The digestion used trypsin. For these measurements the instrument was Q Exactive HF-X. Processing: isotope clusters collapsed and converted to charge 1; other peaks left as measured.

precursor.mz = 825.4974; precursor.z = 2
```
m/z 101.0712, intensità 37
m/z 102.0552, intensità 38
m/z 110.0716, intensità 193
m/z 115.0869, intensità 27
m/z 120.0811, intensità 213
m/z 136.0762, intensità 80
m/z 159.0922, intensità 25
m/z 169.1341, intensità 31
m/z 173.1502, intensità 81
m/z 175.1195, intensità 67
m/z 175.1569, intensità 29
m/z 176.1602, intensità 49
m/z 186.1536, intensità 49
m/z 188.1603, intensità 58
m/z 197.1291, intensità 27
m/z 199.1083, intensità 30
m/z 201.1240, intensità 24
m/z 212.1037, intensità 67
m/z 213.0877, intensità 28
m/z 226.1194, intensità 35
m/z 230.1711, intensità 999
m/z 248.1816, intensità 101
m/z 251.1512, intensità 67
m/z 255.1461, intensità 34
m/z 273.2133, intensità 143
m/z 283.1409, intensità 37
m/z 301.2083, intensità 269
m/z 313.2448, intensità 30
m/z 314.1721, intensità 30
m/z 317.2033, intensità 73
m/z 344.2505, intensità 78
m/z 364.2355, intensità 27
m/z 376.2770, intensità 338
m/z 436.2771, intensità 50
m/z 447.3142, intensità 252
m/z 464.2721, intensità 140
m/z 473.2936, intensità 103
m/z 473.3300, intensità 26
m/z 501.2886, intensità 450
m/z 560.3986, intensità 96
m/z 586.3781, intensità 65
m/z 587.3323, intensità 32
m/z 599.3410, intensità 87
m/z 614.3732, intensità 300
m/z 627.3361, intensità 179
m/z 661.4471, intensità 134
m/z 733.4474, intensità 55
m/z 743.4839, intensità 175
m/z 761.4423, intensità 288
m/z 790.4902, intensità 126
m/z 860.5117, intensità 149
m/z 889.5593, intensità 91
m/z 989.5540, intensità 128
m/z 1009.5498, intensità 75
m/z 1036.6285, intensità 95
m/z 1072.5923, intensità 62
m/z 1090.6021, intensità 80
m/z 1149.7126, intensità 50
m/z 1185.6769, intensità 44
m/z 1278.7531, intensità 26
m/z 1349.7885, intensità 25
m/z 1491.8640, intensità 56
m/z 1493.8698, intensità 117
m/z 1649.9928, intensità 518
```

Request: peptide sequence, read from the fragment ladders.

Precursor (2+) at m/z 825.4974: neutral mass 1648.980 Da.

Beginning at water plus a proton (19.018), read the y ions from the C-terminus:
y1 376.2770: +357.2592 = K(+229.16)
y2 447.3142: +71.0372 = A
y3 560.3986: +113.0844 = L/I
y4 661.4471: +101.0485 = T
y5 790.4902: +129.0431 = E
y6 889.5593: +99.0691 = V
y7 1036.6285: +147.0692 = F
y8 1149.7126: +113.0841 = L/I
y9 1278.7531: +129.0405 = E
y10 1349.7885: +71.0354 = A
What is left from the last y ion to MH+: 300.20 = A with the terminal +229.16

The b series goes from the N-terminus, and its starting value is a proton (1.007):
b1 301.2083: +300.2010 = A with the terminal +229.16
b3 501.2886: +200.0803 = tentatively A + E, order unknown
b4 614.3732: +113.0846 = L/I
b5 761.4423: +147.0691 = F
b6 860.5117: +99.0694 = V
b7 989.5540: +129.0423 = E
b8 1090.6021: +101.0481 = T
Difference between MH+ less water and the last b ion: 541.37 = a gap that this step does not resolve

The matched peptide is [+229.1629]-AAELFVETIAK[+229.1629], calculated mass 1648.981 Da. These steps cannot tell L from I.

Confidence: secure
Fragment ions: intact tag (230.1711), p (1649.9928), b(3) (501.2886), y(1) (376.2770), b(4) (614.3732), b(5) (761.4423), b(1) (301.2083), y(2) (447.3142), Imm-F (120.0811), b(6) (860.5117), a(1) (273.2133), y(4) (661.4471), b(7) (989.5540), y(5) (790.4902), a(3) (473.2936), y(3) (560.3986), y(7) (1036.6285), y(6) (889.5593), b(8) (1090.6021), a(2) (344.2505), a(4) (586.3781), b(8)-18 (1072.5923), a(5) (733.4474), y(8) (1149.7126), y(6)-18^2 (436.2771), b(9)-18 (1185.6769), Imm-E (102.0552), internal AEL (314.1721), y(9) (1278.7531), y(10) (1349.7885)